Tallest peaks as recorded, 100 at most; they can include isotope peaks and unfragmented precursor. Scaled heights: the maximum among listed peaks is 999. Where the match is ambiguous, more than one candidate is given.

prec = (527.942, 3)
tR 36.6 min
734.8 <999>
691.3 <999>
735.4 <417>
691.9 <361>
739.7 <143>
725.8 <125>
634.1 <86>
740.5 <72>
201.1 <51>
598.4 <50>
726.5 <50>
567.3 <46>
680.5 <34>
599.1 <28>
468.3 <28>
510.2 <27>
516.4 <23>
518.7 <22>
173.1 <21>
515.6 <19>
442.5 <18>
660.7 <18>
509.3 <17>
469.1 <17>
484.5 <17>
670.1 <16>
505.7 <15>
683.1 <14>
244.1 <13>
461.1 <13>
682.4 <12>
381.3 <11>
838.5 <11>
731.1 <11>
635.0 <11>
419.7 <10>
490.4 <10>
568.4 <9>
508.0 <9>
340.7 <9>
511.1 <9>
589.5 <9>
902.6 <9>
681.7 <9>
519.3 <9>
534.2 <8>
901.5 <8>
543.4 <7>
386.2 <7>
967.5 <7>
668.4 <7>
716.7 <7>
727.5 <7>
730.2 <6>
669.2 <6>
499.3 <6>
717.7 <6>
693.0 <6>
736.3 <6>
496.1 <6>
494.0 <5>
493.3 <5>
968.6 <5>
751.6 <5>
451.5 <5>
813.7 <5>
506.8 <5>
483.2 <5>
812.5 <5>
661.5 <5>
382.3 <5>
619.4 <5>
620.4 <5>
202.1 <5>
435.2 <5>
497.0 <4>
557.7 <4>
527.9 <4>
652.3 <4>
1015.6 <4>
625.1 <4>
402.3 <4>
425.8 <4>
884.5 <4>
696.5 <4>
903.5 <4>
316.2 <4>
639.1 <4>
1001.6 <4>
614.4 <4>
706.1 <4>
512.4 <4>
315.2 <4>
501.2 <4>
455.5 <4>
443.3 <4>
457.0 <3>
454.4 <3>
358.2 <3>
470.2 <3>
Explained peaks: y4 468.3, y5 567.3, y6 680.5, y12 2+ 634.1, y13 2+ 691.3, y14 2+ 734.8, b2 201.1, b5 516.4, y14-H2O 2+ 725.8, a2 173.1, y5 iso1 568.4, y6 iso1 681.7
First choice: ISN(deam)AEVESALVSHPK
Confidence: 0.95
Alternatives: none close
Chemical formula: C68H112N18O25
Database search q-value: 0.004

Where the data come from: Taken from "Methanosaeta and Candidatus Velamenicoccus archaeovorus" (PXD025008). Sample details: run type: fraction series; organism: Methanosaeta and Candidatus Velamenicoccus archaeovorus (enrichment culture); material: cells; medium: methanogenic medium with limonene as carbon source; fraction: gel slice 01. For digestion, trypsin was used. Spectra were recorded on LTQ Orbitrap Velos using CID fragmentation. Fragment tolerance: 0.5 m/z.